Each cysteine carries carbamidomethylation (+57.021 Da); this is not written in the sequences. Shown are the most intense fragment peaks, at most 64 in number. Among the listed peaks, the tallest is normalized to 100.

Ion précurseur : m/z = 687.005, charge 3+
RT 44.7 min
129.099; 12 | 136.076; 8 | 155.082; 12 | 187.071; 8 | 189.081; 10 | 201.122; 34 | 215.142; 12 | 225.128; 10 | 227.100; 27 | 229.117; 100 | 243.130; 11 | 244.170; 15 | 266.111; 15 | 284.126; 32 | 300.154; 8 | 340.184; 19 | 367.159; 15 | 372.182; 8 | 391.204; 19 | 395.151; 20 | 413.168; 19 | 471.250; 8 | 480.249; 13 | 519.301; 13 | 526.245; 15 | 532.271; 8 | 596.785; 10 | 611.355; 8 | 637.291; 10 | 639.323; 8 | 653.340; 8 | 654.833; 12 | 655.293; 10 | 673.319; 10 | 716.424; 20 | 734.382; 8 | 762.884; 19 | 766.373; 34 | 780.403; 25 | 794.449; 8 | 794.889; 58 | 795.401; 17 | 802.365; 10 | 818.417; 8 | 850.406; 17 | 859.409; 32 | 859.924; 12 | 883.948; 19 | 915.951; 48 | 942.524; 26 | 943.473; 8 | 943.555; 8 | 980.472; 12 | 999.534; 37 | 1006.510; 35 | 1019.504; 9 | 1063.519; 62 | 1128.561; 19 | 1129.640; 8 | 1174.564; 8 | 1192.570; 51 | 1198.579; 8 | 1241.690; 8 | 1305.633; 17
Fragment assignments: [(244.170, "y2 +PK"), (391.204, "y3 +M[+15.9949]"), (519.301, "y4 +K"), (780.403, "y7 +GGF"), (1006.510, "y9 +PE"), (1063.519, "y10 +G"), (532.271, "y10++"), (1192.570, "y11 +E"), (596.785, "y11++"), (1305.633, "y12 +L"), (653.340, "y12++"), (766.373, "y14++ +PE"), (794.889, "y15++ +G"), (859.409, "y16++ +E"), (915.951, "y17++ +I"), (980.472, "y18++ +E"), (229.117, "b2 +VE"), (471.250, "b4 +IE"), (1174.564, "y11-H2O"), (734.382, "y14-CH4SO++"), (762.884, "y15-CH4SO++"), (850.406, "y16-H2O++"), (883.948, "y17-CH4SO++"), (201.122, "a2"), (155.082, "internal-GP"), (187.071, "internal-EG"), (284.126, "internal-EGP"), (300.154, "internal-IEG"), (340.184, "internal-PEL"), (413.168, "internal-EGPE")]
Candidate: VEIEGPELEGPEGGFKM[+15.9949]PK
Match probability: 50%
Other possibilities: VEIEGPEIEGPEGGFKM[+15.9949]PK [50%]
These differ only by I and L, which have the same mass.
Neutral mass: 2057.993 Da

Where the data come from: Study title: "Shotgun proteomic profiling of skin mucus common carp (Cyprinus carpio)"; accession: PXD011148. Origin (species): Cyprinus carpio. Experimental condition: material: skin mucus; treatment: non-exposed control; group: non-exposed control. Proteolytic enzyme: trypsin. Acquisition instrument: TripleTOF 5600.